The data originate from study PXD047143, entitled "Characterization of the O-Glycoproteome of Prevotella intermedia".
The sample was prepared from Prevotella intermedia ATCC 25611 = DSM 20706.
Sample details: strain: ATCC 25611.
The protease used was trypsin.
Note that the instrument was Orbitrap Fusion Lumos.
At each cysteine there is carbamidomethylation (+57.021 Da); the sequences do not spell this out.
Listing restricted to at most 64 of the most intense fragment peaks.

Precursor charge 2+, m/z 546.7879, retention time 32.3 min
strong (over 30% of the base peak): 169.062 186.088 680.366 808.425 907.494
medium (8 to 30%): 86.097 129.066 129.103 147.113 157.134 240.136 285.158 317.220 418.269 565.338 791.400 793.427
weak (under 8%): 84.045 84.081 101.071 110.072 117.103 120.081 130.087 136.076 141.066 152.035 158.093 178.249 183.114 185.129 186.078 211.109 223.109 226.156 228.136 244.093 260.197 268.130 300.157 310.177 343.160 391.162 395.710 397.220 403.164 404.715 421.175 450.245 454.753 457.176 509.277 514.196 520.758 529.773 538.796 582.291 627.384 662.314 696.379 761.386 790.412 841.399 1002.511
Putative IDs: {"GQVQDFTGLK": "secure, 99%"}
Modified residues: none; Formula: C48H77N13O16; Precursor mass error: +0.1 ppm; Backbone bonds with an ion: 8 of 9; Precursor neutral mass: 1091.561 Da; Order not shown by the fragments: G1-Q2
Explained peaks:
* 84.05 = Imm-Q-NH3
* 84.08 = Imm-K-NH3
* 86.10 = Imm-L/I
* 101.07 = Imm-Q
* 120.08 = Imm-F
* 129.10 = y1-H2O
* 130.09 = y1-NH3
* 147.11 = y1
* 158.09 = a2
* 169.06 = b2-NH3
* 186.09 = b2
* 228.14 = int. QV
* 244.09 = int. QD
* 260.20 = y2
* 268.13 = b3-NH3
* 285.16 = b3
* 317.22 = y3
* 391.16 = int. QDF
* 395.71 = y7-H2O²⁺
* 404.72 = y7²⁺
* 418.27 = y4
* 421.18 = int. DFTG
* 509.28 = y9-H2O²⁺
* 565.34 = y5
* 680.37 = y6
* 790.41 = y7-H2O
* 791.40 = y7-NH3
* 808.43 = y7
* 907.49 = y8